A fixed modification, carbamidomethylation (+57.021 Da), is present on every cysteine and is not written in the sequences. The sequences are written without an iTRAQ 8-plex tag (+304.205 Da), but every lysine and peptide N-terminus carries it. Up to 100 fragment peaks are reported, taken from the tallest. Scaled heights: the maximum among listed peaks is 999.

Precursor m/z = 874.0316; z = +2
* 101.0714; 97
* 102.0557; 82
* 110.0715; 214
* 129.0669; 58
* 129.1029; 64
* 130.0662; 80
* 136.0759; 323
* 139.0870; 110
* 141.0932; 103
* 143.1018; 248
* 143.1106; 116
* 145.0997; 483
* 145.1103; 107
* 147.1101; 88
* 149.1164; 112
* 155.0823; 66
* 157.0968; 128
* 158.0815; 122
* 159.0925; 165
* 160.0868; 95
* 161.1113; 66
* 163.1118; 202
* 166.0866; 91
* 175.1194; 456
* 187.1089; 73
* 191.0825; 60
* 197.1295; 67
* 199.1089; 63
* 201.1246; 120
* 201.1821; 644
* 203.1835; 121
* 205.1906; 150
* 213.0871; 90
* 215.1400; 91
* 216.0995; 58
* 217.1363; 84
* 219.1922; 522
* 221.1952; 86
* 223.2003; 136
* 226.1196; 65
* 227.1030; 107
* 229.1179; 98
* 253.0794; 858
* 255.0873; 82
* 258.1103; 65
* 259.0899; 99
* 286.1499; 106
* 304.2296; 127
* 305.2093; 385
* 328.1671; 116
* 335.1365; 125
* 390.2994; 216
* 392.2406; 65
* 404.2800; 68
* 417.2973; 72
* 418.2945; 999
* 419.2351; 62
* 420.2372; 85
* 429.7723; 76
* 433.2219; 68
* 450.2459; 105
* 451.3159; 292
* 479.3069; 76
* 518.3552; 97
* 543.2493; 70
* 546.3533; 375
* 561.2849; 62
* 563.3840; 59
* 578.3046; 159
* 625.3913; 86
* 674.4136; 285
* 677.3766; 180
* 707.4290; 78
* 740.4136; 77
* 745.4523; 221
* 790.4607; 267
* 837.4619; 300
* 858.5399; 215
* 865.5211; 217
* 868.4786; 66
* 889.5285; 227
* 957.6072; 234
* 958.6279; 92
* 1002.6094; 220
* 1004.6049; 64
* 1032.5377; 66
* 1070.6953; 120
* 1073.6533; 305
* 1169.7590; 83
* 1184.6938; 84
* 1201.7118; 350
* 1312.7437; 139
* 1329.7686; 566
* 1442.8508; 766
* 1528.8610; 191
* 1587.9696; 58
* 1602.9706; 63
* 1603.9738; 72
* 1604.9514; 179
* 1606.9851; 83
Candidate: LQQALVLVQFQR
Estimated confidence: firm
Alternatives: none close
Modifications: only the fixed ones
Chemical formula: C73[13C]7H135N22[15N]O20
Calculated mass: 1746.0459 Da
Error: +1.6 ppm
Matched intensity: 37%
From protein: Spectrin alpha chain (C7M84_018870, A0A3R7LUE4)
Species: Penaeus vannamei
Neutral mass: 1746.049 Da
Residues the ladder does not order: F10-Q11
Annotated peaks: y1 at 175.1194 | y3 at 450.2459 | y4 at 578.3046 | y5 at 677.3766 | y6 at 790.4607 | y7 at 889.5285 | y8 at 1002.6094 | y9 at 1073.6533 | y10 at 1201.7118 | y11 at 1329.7686 | b1 at 418.2945 | b2 at 546.3533 | b3 at 674.4136 | b4 at 745.4523 | b5 at 858.5399 | b6 at 957.6072 | b7 at 1070.6953 | b8 at 1169.7590 | y2-NH3 at 286.1499 | y3-NH3 at 433.2219 | y4-NH3 at 561.2849 | y10-NH3 at 1184.6938 | y11-NH3 at 1312.7437 | a1 at 390.2994 | a2 at 518.3552 | precursor-NH3 2+ at 865.5211 | Imm-Q at 101.0714

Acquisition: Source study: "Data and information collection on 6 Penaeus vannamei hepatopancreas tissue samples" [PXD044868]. Biological source: Penaeus vannamei. The sample: material: hepatopancreas; treatment: white spot syndrome virus infection; time: 12 h post infection. The proteins were cleaved with trypsin. What were the spectra measured on? Q Exactive HF.